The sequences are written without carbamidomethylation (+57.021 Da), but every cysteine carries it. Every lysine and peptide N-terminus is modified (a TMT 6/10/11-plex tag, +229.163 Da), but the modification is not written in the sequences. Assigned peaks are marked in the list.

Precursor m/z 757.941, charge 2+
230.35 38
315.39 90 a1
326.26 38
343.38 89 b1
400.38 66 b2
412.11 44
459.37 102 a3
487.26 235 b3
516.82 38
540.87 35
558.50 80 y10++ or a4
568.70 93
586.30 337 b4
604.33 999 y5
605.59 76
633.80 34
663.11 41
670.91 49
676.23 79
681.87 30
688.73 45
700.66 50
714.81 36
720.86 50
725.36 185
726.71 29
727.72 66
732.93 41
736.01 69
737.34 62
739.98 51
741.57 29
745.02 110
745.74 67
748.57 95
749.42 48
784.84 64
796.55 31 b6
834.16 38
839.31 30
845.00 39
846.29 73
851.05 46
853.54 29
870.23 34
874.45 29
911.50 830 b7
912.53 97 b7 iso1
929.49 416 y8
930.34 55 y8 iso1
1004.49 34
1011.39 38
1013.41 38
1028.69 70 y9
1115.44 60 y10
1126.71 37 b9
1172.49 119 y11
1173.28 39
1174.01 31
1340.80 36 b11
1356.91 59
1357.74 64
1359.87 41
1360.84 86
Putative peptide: LGSVPLDSQLTR (confidence 99%)
Mods: only the fixed ones; Chemical formula: C63[13C]4H116N17[15N]O21; Share of listed intensity explained: 61%; Bonds covered: 8 of 11; Precursor neutral mass: 1513.867 Da; Order taken from the database: P5-L6, S8-Q9, L10-T11

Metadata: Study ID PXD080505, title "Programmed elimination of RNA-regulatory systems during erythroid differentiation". Species in the dataset: Homo sapiens and Mus musculus. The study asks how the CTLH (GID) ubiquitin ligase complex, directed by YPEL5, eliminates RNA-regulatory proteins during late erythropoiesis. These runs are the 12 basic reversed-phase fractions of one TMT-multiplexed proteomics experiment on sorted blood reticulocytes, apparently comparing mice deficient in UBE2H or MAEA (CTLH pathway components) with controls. The sample: material: sorted blood reticulocytes; method: TMT multiplexed, SPS-MS3 with FAIMS; fraction: BPRP fraction 08. Digestion protease: trypsin. Fragmentation mode: CID. Fragment masses are of low resolution, good to about 0.5 m/z.